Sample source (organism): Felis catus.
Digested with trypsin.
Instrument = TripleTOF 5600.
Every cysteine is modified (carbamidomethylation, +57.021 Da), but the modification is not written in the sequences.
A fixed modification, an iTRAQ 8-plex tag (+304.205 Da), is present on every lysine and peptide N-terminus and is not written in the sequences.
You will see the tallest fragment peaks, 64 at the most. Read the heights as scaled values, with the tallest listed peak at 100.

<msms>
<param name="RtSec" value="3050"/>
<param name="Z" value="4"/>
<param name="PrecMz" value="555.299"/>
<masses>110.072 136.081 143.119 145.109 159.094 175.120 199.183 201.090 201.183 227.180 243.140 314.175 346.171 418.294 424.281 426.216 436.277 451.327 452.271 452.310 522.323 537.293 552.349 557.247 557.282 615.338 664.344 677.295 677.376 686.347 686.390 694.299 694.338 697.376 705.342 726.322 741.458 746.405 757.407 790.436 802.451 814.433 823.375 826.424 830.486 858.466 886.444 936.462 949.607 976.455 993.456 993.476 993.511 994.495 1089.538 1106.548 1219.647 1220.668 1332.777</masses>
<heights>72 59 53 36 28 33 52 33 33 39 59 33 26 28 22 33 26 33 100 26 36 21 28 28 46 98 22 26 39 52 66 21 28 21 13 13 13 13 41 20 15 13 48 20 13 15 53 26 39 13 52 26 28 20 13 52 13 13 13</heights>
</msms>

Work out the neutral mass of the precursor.
Mass (neutral) 2217.167 Da, computed as (m/z − 1.00728) × 4.

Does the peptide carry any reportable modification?
Negative.

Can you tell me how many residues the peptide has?
Its length is 16 residues.

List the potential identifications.
1. FYAAEIILGLEHMHNR, 99%

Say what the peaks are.
110.072 is imm. H | 175.120 is y1 | 314.175 is int AEI | 424.281 is a1 | 426.216 is y3 | 615.338 is b2 | 677.295 is y5-NH3 | 686.390 is b3 | 694.338 is y5 | 757.407 is b4 | 823.375 is y6 | 858.466 is a5 | 886.444 is b5 | 936.462 is y7 | 976.455 is y8-NH3 | 993.476 is y8 | 1089.538 is y9-NH3 | 1106.548 is y9 | 1219.647 is y10

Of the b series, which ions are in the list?
b2, b3, b4 and b5.

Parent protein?
G protein-coupled receptor kinase (GRK2, A0ABI7YKR1), residues 296 to 311.